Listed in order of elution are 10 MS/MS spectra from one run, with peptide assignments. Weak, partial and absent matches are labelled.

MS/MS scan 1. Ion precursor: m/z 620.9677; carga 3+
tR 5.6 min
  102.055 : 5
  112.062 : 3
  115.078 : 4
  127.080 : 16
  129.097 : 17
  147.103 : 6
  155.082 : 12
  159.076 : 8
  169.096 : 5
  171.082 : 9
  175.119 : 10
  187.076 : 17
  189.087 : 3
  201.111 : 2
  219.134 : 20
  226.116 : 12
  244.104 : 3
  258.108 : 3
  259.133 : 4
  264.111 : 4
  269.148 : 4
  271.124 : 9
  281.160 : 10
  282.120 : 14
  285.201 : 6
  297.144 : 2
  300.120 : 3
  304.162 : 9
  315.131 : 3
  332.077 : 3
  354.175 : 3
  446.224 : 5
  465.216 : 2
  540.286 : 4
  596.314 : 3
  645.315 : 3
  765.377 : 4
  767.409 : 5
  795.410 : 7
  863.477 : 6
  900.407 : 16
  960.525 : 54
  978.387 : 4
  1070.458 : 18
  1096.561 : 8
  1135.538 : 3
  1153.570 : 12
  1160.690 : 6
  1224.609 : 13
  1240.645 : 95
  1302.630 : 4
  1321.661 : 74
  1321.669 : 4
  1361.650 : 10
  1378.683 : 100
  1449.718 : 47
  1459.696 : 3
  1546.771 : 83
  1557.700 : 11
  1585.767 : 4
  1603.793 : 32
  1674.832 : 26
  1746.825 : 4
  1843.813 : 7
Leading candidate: GEAGPAGPAGPAGPRGSP(+15.99)GER 0.65; or GEAGPAGPAGP(+15.99)AGPRGSPGER 0.05; or GEAGPAGPAGPAGP(+15.99)RGSPGER 0.05; or something else 0.25
The peaks do not settle the modification site.
Measured neutral mass: 1859.881 Da
Peak identities (first sequence):
* 102.055 = immonium E
* 155.082 = internal-GP
* 159.076 = a2
* 169.096 = internal-PA
* 175.119 = y1
* 258.108 = b3
* 300.120 = internal-P(+15.99)GE
* 304.162 = y2
* 315.131 = b4
* 765.377 = y17-NH3(2+)
* 1153.570 = y12
* 1224.609 = y13
* 1321.661 = y14
* 1361.650 = y15-NH3
* 1378.683 = y15
* 1449.718 = y16
* 1546.771 = y17
* 1603.793 = y18
* 1674.832 = y19

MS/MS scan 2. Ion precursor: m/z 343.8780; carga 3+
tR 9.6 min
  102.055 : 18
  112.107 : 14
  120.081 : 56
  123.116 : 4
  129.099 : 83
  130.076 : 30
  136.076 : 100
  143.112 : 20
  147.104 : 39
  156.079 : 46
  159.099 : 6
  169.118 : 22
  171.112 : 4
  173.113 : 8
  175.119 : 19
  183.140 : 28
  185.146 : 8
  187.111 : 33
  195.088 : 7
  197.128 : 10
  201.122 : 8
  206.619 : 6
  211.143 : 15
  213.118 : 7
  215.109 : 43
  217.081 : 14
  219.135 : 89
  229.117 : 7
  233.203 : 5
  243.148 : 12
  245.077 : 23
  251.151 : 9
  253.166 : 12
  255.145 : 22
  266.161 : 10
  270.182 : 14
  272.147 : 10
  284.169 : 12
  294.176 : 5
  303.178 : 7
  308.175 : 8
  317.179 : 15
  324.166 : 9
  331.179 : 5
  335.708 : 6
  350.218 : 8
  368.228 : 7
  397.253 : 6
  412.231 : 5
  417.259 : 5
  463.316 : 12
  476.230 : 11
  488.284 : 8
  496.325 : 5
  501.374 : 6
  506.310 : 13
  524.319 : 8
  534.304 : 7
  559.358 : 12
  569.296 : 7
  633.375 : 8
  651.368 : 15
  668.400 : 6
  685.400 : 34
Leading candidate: (+26.02)-LAVSHVIHK 0.35; or something else 0.65
Measured neutral mass: 1028.612 Da
Peak identities:
* 211.143 = b2
* 266.161 = y2-H2O
* 284.169 = y2
* 397.253 = y3
* 496.325 = y4
* 506.310 = a5
* 534.304 = b5
* 633.375 = b6

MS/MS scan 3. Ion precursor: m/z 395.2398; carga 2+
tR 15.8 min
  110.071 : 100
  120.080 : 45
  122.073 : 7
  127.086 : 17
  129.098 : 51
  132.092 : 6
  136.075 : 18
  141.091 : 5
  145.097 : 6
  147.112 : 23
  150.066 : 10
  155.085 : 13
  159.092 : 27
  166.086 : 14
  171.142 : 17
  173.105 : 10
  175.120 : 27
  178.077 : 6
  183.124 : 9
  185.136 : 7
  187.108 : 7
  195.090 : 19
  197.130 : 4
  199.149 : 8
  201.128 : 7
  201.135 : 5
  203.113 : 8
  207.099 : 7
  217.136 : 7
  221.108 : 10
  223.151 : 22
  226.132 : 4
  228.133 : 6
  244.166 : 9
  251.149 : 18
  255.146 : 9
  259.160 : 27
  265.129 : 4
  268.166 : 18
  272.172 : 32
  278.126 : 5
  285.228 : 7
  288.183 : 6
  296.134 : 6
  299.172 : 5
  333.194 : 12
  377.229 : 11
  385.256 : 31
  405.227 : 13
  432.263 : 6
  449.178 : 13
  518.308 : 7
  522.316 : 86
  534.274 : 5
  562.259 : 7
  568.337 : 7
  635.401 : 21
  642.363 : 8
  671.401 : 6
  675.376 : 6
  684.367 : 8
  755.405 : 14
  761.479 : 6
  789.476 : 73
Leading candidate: PIGHIPR 0.70; or PGIHIPR 0.10; or something else 0.20
The order of two neighbouring residues is in doubt.
Measured neutral mass: 788.465 Da
Peak identities (first sequence):
* 110.071 = immonium H
* 175.120 = y1
* 203.113 = b4(2+)
* 255.146 = y2-NH3
* 268.166 = b3
* 272.172 = y2
* 377.229 = a4
* 385.256 = y3
* 405.227 = b4
* 518.308 = b5
* 522.316 = y4
* 789.476 = parent

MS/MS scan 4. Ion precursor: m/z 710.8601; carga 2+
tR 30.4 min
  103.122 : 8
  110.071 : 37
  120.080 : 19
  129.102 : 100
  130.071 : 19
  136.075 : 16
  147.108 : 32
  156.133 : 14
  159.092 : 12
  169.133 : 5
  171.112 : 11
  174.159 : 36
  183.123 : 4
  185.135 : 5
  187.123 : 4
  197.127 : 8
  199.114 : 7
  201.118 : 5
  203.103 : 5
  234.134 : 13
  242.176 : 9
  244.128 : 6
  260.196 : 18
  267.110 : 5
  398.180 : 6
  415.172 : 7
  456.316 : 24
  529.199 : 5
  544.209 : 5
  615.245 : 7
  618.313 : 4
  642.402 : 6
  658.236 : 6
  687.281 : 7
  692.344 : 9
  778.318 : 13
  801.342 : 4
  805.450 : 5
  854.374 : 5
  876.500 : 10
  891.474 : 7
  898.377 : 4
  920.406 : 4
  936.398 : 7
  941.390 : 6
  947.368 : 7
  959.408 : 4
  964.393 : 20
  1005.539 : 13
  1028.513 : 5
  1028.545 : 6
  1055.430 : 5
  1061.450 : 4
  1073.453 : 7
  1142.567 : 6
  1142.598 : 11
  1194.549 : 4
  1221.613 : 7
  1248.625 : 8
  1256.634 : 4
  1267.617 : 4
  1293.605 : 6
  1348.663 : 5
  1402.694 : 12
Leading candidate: YNHEAYWPVLK selected as M+1 0.99
Molecular formula: C69H94N16O17; Backbone bonds with an ion: 9 of 10; Measured neutral mass: 1419.706 Da (M+1 peak)
Peak identities:
* 110.071 = immonium H
* 129.102 = y1-H2O
* 136.075 = immonium Y
* 159.092 = immonium W
* 260.196 = y2
* 415.172 = b3
* 456.316 = y4
* 544.209 = b4
* 615.245 = b5
* 642.402 = y5
* 778.318 = b6
* 805.450 = y6
* 876.500 = y7
* 936.398 = a7
* 947.368 = b7-NH3
* 964.393 = b7
* 1005.539 = y8
* 1061.450 = b8
* 1142.598 = y9
* 1256.634 = y10

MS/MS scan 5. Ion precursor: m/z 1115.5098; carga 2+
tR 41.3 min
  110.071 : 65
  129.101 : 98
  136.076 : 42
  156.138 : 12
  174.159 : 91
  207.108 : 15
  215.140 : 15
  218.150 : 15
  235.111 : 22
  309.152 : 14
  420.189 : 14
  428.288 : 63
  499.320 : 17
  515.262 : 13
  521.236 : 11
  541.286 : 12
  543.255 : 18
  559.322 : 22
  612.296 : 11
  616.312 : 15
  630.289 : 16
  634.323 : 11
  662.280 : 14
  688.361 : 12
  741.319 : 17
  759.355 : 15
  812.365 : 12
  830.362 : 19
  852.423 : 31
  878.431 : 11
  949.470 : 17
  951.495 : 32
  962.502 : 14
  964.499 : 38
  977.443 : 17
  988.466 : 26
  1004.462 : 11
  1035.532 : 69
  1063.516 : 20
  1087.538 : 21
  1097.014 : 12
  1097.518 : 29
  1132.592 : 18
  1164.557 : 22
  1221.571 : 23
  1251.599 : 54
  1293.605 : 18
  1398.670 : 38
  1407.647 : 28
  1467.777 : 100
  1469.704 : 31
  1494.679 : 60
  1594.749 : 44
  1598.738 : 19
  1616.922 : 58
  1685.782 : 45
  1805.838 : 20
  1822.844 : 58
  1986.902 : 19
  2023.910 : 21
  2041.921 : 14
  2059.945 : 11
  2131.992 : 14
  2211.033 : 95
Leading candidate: ELYHSEAFSTNFQDLEAAR selected as M+2 0.90
Molecular formula: C98H142N26O34; Backbone bonds with an ion: 10 of 18; Measured neutral mass: 2229.005 Da (M+2 peak)
Peak identities:
* 110.071 = immonium H
* 136.076 = immonium Y
* 215.140 = a2
* 515.262 = a4
* 543.255 = b4
* 559.322 = y5
* 630.289 = b5
* 741.319 = b6-H2O
* 812.365 = b7-H2O
* 830.362 = b7
* 949.470 = y8
* 977.443 = b8
* 1063.516 = y9
* 1164.557 = y10
* 1251.599 = y11
* 1398.670 = y12
* 1469.704 = y13
* 1598.738 = y14
* 1685.782 = y15
* 1805.838 = y16-NH3
* 1822.844 = y16

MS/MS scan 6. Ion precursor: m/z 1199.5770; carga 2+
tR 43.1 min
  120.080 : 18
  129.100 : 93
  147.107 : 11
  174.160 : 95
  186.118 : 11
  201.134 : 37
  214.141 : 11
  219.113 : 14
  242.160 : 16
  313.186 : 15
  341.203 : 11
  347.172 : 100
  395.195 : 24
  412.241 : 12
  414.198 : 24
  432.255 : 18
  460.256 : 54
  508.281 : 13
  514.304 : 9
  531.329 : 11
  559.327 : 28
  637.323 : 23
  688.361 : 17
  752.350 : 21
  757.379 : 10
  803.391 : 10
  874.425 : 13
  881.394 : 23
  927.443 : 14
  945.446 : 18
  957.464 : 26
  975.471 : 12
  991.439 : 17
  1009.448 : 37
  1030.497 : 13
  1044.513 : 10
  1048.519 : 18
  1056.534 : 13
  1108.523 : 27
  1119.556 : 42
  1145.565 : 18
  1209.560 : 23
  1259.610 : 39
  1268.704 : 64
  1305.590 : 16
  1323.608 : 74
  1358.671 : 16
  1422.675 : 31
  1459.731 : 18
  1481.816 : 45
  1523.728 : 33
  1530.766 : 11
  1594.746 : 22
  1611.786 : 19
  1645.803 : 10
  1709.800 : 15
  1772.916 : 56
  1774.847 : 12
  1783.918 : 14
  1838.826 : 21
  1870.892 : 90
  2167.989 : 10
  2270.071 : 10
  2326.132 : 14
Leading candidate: FAQLVEDATVNTVQEDEIM(+15.99)TK selected as M+1 0.99
Molecular formula: C102H165N25O39S; Backbone bonds with an ion: 17 of 20; Measured neutral mass: 2397.139 Da (M+1 peak)
Peak identities:
* 120.080 = immonium F
* 129.100 = y1-H2O
* 219.113 = b2
* 313.186 = internal-AQL
* 347.172 = b3
* 395.195 = y3
* 460.256 = b4
* 508.281 = y4
* 531.329 = a5
* 559.327 = b5
* 637.323 = y5
* 688.361 = b6
* 752.350 = y6
* 803.391 = b7
* 874.425 = b8
* 881.394 = y7
* 945.446 = y8-CH4SO
* 957.464 = b9-H2O
* 975.471 = b9
* 991.439 = y8-H2O
* 1009.448 = y8
* 1044.513 = y9-CH4SO
* 1056.534 = b10-H2O
* 1108.523 = y9
* 1145.565 = y10-CH4SO
* 1209.560 = y10
* 1259.610 = y11-CH4SO
* 1305.590 = y11-H2O
* 1323.608 = y11
* 1358.671 = y12-CH4SO
* 1422.675 = y12
* 1459.731 = y13-CH4SO
* 1523.728 = y13
* 1530.766 = y14-CH4SO
* 1594.746 = y14
* 1645.803 = b15
* 1709.800 = y15
* 1838.826 = y16

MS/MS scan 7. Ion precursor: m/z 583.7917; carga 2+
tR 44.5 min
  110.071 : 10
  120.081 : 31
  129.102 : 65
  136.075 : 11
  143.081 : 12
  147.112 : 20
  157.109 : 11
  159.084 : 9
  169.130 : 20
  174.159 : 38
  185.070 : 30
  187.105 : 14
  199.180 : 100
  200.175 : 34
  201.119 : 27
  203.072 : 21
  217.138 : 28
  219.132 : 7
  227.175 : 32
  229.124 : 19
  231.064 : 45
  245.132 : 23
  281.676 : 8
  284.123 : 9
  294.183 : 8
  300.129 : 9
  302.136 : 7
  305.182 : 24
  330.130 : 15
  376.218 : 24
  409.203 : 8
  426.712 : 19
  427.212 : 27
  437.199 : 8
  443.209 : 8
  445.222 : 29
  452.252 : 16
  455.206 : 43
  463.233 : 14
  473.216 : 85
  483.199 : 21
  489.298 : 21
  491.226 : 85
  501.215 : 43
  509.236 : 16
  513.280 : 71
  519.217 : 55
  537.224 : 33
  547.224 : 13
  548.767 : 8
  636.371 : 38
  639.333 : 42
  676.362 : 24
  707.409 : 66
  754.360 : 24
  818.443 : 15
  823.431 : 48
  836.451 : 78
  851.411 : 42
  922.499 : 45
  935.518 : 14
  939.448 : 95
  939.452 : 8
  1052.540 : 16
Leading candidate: DDVEAFLASAK selected as M+1 0.99
Molecular formula: C51H80N12O19; Backbone bonds with an ion: 8 of 10; Measured neutral mass: 1165.569 Da (M+1 peak)
Peak identities:
* 120.081 = immonium F
* 129.102 = y1-H2O
* 147.112 = y1
* 231.064 = b2
* 302.136 = a3
* 305.182 = y3
* 330.130 = b3
* 376.218 = y4
* 489.298 = y5
* 636.371 = y6
* 707.409 = y7
* 818.443 = y8-H2O
* 836.451 = y8
* 935.518 = y9

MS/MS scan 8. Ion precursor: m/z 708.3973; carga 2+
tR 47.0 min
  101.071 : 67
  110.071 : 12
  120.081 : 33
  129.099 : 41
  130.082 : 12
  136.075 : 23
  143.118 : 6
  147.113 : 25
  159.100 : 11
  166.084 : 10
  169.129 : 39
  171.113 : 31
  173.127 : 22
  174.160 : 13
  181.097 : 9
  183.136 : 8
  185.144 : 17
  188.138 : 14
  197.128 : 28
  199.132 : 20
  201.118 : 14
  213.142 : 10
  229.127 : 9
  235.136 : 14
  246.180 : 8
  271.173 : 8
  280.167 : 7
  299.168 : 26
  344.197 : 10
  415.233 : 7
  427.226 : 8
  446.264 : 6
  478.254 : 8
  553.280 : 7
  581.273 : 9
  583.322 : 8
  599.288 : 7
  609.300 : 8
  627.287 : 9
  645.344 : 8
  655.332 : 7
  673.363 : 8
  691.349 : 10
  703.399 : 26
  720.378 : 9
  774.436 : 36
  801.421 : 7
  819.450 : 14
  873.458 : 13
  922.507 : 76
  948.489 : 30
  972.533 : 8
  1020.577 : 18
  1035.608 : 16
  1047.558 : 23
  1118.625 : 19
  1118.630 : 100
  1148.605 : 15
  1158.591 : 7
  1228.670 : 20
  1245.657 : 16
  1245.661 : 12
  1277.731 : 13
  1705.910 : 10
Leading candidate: LGQPVFASVAEAVK 0.99
Molecular formula: C65H106N16O19; Precursor mass error: -1.4 ppm; Backbone bonds with an ion: 8 of 13; Measured neutral mass: 1414.780 Da
Peak identities:
* 101.071 = immonium Q
* 120.081 = immonium F
* 143.118 = a2
* 147.113 = y1
* 171.113 = b2
* 246.180 = y2
* 271.173 = a3
* 299.168 = b3
* 344.197 = internal-PVF
* 415.233 = internal-PVFA
* 446.264 = y4
* 703.399 = y7
* 774.436 = y8
* 1020.577 = y10
* 1228.670 = y12-NH3
* 1245.661 = y12

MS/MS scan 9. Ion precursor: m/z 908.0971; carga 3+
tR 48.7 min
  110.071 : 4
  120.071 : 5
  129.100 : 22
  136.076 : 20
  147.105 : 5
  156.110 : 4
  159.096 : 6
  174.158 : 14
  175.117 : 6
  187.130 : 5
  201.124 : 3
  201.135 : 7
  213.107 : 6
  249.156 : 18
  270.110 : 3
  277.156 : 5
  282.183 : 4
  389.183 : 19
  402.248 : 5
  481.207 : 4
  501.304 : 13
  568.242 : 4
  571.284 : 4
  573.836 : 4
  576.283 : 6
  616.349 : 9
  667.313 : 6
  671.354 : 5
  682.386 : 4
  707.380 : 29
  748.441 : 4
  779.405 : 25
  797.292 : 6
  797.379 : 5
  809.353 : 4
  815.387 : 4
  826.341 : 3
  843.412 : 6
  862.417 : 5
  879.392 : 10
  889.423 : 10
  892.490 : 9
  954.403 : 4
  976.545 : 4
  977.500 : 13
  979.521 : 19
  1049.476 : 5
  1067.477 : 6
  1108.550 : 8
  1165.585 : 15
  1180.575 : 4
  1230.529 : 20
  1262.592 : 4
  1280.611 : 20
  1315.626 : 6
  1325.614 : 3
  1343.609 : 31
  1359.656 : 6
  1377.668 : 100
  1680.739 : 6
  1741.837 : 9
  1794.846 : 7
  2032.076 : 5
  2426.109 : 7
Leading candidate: YLQEELSHDDLPN(+0.98)GESLYDVVQR selected as M+2 0.90
Molecular formula: C118H178N30O44; Backbone bonds with an ion: 12 of 22; Measured neutral mass: 2721.269 Da (M+2 peak)
Peak identities:
* 110.071 = immonium H
* 136.076 = immonium Y
* 175.117 = y1
* 201.124 = internal-LS
* 249.156 = a2
* 270.110 = internal-PN(+0.98)G
* 277.156 = b2
* 402.248 = y3
* 481.207 = internal-HDDL
* 616.349 = y5
* 779.405 = y6
* 892.490 = y7
* 979.521 = y8
* 1108.550 = y9
* 1165.585 = y10
* 1230.529 = b10
* 1262.592 = y11-H2O
* 1280.611 = y11
* 1315.626 = a11
* 1325.614 = b11-H2O
* 1343.609 = b11
* 1359.656 = y12-H2O
* 1377.668 = y12
* 2426.109 = y21-H2O

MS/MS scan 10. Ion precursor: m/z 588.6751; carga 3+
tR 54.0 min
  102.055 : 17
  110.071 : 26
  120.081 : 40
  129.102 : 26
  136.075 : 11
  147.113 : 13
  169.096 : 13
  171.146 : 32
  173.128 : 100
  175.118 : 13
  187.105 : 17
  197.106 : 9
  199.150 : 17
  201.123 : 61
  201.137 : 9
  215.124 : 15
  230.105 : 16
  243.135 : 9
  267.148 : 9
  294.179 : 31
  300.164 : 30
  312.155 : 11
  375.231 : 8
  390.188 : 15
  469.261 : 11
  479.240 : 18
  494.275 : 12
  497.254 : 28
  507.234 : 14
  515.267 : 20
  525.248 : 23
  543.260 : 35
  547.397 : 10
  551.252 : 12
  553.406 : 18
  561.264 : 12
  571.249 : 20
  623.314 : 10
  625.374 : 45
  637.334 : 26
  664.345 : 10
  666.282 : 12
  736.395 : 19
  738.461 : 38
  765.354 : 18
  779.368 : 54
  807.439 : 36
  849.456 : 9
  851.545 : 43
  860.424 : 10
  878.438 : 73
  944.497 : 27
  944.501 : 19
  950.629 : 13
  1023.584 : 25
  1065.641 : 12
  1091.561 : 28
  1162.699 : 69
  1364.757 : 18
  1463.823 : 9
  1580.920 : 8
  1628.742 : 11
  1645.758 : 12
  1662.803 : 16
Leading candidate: TVVVDSPDVLILHLSR selected as M+1 0.99
Molecular formula: C79H135N21O24; Backbone bonds with an ion: 11 of 15; Measured neutral mass: 1763.003 Da (M+1 peak)
Peak identities:
* 110.071 = immonium H
* 173.128 = a2
* 175.118 = y1
* 201.123 = b2
* 312.155 = internal-PDV
* 375.231 = y3
* 494.275 = y4-H2O
* 625.374 = y5
* 738.461 = y6
* 851.545 = y7
* 950.629 = y8
* 1065.641 = y9
* 1162.699 = y10
* 1364.757 = y12
* 1463.823 = y13

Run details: The protease here was trypsin.